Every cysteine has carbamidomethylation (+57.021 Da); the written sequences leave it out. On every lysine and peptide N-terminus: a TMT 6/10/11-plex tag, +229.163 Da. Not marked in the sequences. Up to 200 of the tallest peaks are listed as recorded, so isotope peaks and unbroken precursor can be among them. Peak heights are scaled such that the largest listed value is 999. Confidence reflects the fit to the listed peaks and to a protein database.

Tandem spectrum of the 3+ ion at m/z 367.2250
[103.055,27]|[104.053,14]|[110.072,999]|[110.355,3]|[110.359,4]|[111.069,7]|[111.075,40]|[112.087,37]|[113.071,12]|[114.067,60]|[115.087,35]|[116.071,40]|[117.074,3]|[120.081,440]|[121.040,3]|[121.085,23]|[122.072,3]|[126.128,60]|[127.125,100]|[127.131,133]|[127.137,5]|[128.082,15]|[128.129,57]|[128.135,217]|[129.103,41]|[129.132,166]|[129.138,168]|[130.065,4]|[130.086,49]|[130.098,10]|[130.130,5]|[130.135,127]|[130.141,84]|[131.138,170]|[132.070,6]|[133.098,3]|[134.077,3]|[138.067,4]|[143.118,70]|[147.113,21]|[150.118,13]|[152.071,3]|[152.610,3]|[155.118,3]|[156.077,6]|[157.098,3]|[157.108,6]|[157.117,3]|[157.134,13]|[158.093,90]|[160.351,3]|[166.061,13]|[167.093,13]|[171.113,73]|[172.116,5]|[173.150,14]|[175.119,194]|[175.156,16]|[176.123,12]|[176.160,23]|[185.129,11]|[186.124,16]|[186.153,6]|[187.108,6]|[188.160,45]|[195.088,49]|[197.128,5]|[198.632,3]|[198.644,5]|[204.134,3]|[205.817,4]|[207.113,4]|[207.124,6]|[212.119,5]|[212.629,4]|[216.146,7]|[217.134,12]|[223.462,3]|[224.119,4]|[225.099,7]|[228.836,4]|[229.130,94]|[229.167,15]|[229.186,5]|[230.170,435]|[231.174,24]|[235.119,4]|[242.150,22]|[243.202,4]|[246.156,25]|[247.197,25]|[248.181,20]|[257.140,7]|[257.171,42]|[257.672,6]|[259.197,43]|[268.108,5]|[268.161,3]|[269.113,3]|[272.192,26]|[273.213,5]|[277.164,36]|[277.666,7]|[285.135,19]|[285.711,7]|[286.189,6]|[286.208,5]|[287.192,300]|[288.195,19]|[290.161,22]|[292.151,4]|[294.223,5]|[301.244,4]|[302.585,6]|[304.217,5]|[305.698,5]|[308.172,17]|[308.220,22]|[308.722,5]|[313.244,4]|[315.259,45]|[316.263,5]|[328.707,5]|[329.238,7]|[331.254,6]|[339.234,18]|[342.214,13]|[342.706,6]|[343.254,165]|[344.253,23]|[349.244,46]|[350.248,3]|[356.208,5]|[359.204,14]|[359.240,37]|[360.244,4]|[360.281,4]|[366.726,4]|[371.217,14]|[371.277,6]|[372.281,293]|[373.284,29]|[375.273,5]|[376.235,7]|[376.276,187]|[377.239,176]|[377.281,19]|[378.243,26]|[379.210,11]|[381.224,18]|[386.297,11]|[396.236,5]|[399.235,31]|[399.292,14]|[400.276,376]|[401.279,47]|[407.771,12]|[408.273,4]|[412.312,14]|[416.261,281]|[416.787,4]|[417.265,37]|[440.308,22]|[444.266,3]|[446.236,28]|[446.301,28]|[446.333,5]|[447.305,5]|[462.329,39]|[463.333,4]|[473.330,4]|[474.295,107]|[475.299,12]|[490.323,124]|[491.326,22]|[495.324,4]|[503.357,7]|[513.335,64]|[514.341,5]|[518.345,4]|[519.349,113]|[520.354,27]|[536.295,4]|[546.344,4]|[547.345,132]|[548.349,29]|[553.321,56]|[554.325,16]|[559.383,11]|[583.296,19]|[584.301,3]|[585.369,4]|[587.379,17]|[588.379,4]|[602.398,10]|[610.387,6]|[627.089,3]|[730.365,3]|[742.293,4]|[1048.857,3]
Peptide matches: {"GLFHGLAR": 0.99}
Formula: C48[13C]4H83N14[15N]O11
Mass error: +2.8 ppm
Bonds covered: 7 of 7
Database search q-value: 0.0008
Species: Mus musculus
Peak annotations:
175.119  y1
246.156  y2
359.240  y3
416.261  y4
553.321  y5
277.164  y5^2
287.192  b1
400.276  b2
547.345  b3
342.706  b4^2
371.217  b5^2
157.108  y1-H2O
158.093  y1-NH3
229.130  y2-NH3
342.214  y3-NH3
399.235  y4-NH3
536.295  y5-NH3
259.197  a1
372.281  a2
519.349  a3
143.118  int. GL-CO
157.134  int. LA-CO
167.093  int. HG-CO
171.113  int. GL
185.129  int. LA
195.088  int. HG
242.150  int. GLA
257.140  int. FH-CO
285.135  int. FH
308.172  int. HGL
379.210  int. HGLA
110.072  immonium H
112.087  immonium R-NH3
120.081  immonium F
230.170  intact tag
126.128  reporter
127.125  reporter
127.131  reporter
127.137  reporter
128.129  reporter
128.135  reporter
129.132  reporter
129.138  reporter
130.130  reporter
130.135  reporter
130.141  reporter
131.138  reporter
121.085  immonium F isotope
172.116  int. GL isotope
176.123  y1 isotope
231.174  intact tag isotope
277.666  y5^2 isotope
288.195  b1 isotope
360.244  y3 isotope
373.284  a2 isotope
401.279  b2 isotope
417.265  y4 isotope
520.354  a3 isotope
548.349  b3 isotope
554.325  y5 isotope

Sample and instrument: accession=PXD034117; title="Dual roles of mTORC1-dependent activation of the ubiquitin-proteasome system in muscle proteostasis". Source organism: Mus musculus. Experimental condition: material: skeletal muscle. The proteins were cleaved with trypsin. The instrument was Q Exactive HF.